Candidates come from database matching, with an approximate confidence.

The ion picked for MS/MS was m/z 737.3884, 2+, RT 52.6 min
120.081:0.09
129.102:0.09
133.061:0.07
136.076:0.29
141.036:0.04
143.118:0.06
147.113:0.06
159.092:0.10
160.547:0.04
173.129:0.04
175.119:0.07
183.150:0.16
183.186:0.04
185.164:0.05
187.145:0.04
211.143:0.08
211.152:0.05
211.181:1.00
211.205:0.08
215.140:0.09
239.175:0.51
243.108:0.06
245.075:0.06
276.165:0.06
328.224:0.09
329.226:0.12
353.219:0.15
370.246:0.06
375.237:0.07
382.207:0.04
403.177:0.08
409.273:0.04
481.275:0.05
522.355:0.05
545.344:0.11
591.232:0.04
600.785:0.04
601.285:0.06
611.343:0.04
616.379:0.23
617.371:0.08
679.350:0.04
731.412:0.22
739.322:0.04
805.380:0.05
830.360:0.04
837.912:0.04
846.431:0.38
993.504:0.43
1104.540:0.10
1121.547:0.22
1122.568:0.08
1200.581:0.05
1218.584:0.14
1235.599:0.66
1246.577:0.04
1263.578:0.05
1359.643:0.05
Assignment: (+26)-VLNQFDDAGIVTR
Posterior probability: 75%
Could also be: none of these (25%)
Neutral mass: 1472.762 Da
Interpreted peaks: 120.081: F immonium; 175.119: y1+; 211.181: a2+; 239.175: b2+; 243.108: int. NQ; 276.165: y2+; 353.219: b3+; 375.237: y3+; 481.275: b4+; 545.344: y5+; 616.379: y6+; 731.412: y7+; 846.431: y8+; 993.504: y9+; 1104.540: y10-NH3+; 1121.547: y10+; 1218.584: y11-NH3+; 1235.599: y11+

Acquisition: Species listed for the study: Escherichia coli and Saccharomyces cerevisiae. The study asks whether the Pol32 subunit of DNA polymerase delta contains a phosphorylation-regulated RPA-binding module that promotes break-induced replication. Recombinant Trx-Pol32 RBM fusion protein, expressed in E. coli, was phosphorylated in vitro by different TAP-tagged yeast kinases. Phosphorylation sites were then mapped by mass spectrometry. Digestion enzyme: trypsin. Precursors were fragmented using HCD; instrument: Orbitrap Exploris 480.